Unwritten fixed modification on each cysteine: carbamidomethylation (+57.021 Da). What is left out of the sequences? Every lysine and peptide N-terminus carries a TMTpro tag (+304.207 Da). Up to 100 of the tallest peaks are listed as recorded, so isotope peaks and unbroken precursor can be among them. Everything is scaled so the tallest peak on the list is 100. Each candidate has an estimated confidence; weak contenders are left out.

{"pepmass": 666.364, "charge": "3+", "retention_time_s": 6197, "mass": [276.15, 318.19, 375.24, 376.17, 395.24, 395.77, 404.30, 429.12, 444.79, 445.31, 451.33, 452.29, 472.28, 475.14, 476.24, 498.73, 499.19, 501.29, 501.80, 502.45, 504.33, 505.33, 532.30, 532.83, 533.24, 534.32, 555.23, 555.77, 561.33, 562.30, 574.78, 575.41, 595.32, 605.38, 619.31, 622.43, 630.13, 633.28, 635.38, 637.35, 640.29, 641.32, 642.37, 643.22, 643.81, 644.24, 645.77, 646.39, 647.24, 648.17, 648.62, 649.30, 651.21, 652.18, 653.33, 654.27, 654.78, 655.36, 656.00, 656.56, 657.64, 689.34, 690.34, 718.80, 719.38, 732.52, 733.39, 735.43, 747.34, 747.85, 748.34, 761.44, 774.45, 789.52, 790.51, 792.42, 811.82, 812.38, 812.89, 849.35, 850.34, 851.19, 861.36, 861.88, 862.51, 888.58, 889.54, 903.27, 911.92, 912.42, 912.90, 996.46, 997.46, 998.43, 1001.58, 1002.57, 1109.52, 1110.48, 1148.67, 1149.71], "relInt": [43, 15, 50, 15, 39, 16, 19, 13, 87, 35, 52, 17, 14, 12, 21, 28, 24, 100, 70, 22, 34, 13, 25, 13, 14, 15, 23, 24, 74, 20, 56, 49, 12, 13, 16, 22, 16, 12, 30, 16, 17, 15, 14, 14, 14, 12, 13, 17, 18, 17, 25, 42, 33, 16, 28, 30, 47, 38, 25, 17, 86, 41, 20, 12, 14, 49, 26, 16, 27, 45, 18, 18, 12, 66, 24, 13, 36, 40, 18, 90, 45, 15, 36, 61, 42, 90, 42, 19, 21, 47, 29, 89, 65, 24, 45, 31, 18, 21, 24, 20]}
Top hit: VQSLGVLFCQGEVTR
Confidence: confident, 99%
Molecular formula: C81[13C]7H146N22[15N]2O26S
Calculated mass: 1996.0736 Da
Explained intensity: 50%
Bonds covered: 14 of 14
Protein: FAD-dependent oxidoreductase domain-containing protein 1 (FOXRED1, Q96CU9)
Species: Homo sapiens
Observed mass: 1996.070 Da
Order not fixed by the main ion series: none
Annotation:
* 276.15 = y2
* 375.24 = y3
* 504.33 = y4
* 561.33 = y5
* 689.34 = y6
* 849.35 = y7
* 996.46 = y8
* 498.73 = y8^2+
* 1109.52 = y9
* 555.77 = y9^2+
* 633.28 = y11^2+
* 404.30 = b1
* 532.30 = b2
* 619.31 = b3
* 732.52 = b4
* 789.52 = b5
* 888.58 = b6
* 1001.58 = b7
* 501.29 = b7^2+
* 1148.67 = b8
* 574.78 = b8^2+
* 654.78 = b9^2+
* 747.85 = b11^2+
* 812.38 = b12^2+
* 861.88 = b13^2+
* 912.42 = b14^2+
* 761.44 = a5
* 376.17 = y3 M+1
* 505.33 = y4 M+1
* 562.30 = y5 M+1
* 690.34 = y6 M+1
* 790.51 = b5 M+1
* 850.34 = y7 M+1
* 889.54 = b6 M+1
* 997.46 = y8 M+1
* 1002.57 = b7 M+1
* 1149.71 = b8 M+1

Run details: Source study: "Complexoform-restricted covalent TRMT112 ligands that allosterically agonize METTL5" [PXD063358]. The material is from Homo sapiens. Recorded for this sample: strain: Ramos; material: cells; extract: streptavidin enrichment of probe-labelled proteins (protein-directed ABPP); method: TMT multiplex, MS3, Orbitrap; multiplexed conditions: DMSO or competitors FWG-1A, FWG-1B, FWG-2A, FWG-2B (50 µM, 3 h) followed by alkyne probes FWG-3A, FWG-3B, FWG-4A, FWG-4B (10 µM, 1 h); fraction: 10. The proteins had been digested by trypsin. For these spectra the fragmentation method was CID. Fragment tolerance: 0.5 m/z.